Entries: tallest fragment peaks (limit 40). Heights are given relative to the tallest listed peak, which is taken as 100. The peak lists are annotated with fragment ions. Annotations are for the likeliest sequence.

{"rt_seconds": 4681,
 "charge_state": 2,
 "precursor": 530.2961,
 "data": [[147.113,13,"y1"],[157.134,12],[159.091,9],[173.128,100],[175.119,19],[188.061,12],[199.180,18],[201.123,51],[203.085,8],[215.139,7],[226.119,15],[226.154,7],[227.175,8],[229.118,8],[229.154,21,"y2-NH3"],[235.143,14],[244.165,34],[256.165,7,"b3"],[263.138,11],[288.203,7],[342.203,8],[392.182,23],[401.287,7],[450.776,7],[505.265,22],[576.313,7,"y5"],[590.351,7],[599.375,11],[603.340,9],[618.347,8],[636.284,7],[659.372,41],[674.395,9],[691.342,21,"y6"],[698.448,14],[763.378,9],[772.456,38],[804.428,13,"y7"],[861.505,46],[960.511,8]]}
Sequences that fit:
* AALLDINCVK: good
Modified residues: none
Monoisotopic mass: 1058.5794 Da
Error: -1.7 ppm
Intensity explained: 12%
Bonds covered: 4 of 9
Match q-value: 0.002
From protein: Long-chain-fatty-acid--CoA ligase 4 (Acsl4, O35547)
Precursor neutral mass: 1058.578 Da

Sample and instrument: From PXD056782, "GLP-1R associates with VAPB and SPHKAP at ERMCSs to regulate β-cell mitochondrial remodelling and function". Species: Rattus norvegicus. Sample details: material: beta cell line (insulinoma cells); extract: anti-FLAG co-immunoprecipitate, on-bead tryptic digest. The peptides come from proteins digested with trypsin. Which instrument and fragmentation? Q Exactive and HCD.